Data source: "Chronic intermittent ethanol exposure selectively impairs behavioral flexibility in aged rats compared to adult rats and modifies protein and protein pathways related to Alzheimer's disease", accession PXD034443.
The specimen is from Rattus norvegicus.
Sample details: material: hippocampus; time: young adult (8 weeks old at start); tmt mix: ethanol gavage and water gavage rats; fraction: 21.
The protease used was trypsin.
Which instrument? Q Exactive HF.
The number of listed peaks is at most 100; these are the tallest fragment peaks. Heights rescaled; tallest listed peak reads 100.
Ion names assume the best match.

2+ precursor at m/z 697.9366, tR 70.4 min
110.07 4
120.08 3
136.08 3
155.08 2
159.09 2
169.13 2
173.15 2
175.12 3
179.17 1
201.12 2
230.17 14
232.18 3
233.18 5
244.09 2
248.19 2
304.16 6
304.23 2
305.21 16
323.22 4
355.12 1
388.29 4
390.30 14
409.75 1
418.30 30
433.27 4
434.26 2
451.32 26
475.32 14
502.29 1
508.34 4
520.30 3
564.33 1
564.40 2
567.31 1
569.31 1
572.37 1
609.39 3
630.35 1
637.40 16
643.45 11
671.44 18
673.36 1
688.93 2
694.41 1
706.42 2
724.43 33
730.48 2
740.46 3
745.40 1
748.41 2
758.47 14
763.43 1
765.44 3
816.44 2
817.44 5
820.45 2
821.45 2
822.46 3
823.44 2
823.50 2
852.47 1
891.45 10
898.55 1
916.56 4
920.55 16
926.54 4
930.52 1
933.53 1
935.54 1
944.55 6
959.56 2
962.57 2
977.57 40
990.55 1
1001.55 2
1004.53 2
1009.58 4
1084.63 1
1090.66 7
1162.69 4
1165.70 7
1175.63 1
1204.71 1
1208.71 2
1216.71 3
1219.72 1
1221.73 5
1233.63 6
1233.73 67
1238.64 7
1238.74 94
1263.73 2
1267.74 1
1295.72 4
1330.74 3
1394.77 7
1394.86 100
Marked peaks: 451.32 = y1 +K[+304.2071], 637.40 = y2 +W, 724.43 = y3 +S, 823.50 = y4 +V, 920.55 = y5 +P, 977.57 = y6 +G, 418.30 = b1 +[+304.2071]-L, 475.32 = b2 +G, 572.37 = b3 +P, 671.44 = b4 +V, 758.47 = b5 +S, 944.55 = b6 +W, 706.42 = y3-H2O, 959.56 = y6-H2O, 740.46 = b5-H2O, 926.54 = b6-H2O, 390.30 = a1, 643.45 = a4, 730.48 = a5, 916.56 = a6, 688.93 = p-H2O^2+, 1394.86 = p, 159.09 = W immonium, 305.21 = intact tag
ID: [+304.2071]-LGPVSWK[+304.2071]
ID confidence: very strong, 99%
Mods: a TMTpro tag on the N-terminus and a TMTpro tag on K7
Chemical formula: C54[13C]14H109N11[15N]4O15
Matched intensity: 51%
Protein's organism: Rattus norvegicus
Observed mass: 1393.859 Da
Order not shown by the fragments: none